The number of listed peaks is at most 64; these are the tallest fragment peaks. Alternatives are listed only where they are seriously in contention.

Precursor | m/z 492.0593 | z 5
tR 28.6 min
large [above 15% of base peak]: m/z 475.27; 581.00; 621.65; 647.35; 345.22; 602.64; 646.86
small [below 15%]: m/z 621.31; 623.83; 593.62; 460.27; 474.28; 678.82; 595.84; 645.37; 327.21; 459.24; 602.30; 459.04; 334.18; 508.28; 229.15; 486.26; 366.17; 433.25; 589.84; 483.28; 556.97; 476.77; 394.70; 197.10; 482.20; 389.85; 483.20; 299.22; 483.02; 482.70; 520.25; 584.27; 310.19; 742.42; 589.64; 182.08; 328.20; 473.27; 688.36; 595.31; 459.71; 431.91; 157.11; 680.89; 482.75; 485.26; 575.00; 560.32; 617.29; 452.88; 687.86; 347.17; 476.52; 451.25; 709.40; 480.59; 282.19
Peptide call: SIRC[Carbamidomethyl]RDNHGAVAEEALRRAKF, fairly confident, 90%
Modifications: carbamidomethylation on C4
Formula: C102H170N38O31S
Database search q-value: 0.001
Organism: Chlamydomonas reinhardtii
Stretches of unproven order: S1-R5, N7-H8, E13-F21
Labelled peaks: b(8)^3 (347.17), b(9)^3 (366.17), b(10)^3 (389.85), b(6)^2 (394.70), y(13)^3 (473.27), b(8)^2 (520.25), y(15)^3 (556.97), y(9)^2 (560.32), b(10)^2 (584.27), y(16)^3 (595.31), y(10)^2 (595.84), y(11)^2 (645.37), y(12)^2 (680.89), y(13)^2 (709.40)

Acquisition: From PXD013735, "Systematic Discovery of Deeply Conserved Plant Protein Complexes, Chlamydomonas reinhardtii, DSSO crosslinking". Sampled organism(s): Chlamydomonas reinhardtii. Co-fractionation and crosslinking mass spectrometry to discover conserved protein complexes in Chlamydomonas reinhardtii. A native cell extract was separated by size exclusion chromatography. Each fraction was crosslinked with DSSO and digested with trypsin or chymotrypsin, and each digest was run twice. Sample conditions: run type: fraction series; strain: UTEX 90; material: whole-cell native extract; treatment: DSSO crosslinking (0.5 mM, 1 hour); extract: size exclusion chromatography fraction of native extract; fraction: SEC fraction 14. The proteins had been digested by chymotrypsin. Acquired on Orbitrap Fusion Lumos with CID.